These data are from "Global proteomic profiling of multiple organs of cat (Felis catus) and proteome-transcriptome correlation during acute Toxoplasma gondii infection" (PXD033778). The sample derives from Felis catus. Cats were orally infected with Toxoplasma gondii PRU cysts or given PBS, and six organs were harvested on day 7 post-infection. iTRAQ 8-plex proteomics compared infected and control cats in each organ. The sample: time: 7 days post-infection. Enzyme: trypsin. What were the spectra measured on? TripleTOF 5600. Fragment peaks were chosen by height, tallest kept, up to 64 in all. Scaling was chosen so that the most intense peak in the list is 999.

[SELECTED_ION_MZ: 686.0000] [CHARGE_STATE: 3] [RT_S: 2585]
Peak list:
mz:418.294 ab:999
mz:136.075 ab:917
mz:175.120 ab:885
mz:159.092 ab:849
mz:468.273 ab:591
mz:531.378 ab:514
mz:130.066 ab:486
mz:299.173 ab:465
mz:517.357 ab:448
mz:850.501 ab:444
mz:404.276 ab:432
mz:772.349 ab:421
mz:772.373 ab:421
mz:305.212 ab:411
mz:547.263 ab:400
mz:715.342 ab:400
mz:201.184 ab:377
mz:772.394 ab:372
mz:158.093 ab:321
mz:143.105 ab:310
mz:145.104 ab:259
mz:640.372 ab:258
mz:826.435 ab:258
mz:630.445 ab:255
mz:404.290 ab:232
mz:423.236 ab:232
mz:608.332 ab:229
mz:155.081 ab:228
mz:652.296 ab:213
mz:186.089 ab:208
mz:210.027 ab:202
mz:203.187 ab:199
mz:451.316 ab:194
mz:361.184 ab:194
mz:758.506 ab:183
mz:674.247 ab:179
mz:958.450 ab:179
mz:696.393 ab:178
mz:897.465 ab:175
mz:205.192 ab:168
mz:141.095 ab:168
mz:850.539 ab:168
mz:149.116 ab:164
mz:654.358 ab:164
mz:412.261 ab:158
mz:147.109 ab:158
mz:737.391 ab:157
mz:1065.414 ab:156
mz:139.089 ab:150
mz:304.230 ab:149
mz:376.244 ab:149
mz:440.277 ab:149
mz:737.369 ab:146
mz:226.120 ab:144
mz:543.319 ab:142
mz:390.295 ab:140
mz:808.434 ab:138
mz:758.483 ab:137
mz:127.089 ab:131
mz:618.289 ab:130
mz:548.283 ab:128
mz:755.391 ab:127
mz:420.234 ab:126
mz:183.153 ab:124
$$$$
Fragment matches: 175.120 [y1 +R], 361.184 [y3 +GE], 547.263 [y4 +W], 618.289 [y5 +A], 715.342 [y6 +P], 772.373 [y7 +G], 958.450 [y8 +W], 468.273 [b1 +[iTRAQ8plex]-Y], 654.358 [b2 +W], 755.391 [b3 +T], 826.435 [b4 +A], 897.465 [b5 +A], 158.093 [y1-17], 737.391 [b3-18], 808.434 [b4-18], 440.277 [a1], 226.120 [internal GPA], 136.075 [imm Y], 159.092 [imm W], 305.212 [intact tag]
Assignment: [iTRAQ8plex]-YWTAANSWGPAWGER
Estimated probability: 0.99
Error: -6.0 ppm
Explained intensity: 39%
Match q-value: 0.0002
Residues the ladder does not order: N6-S7, G13-E14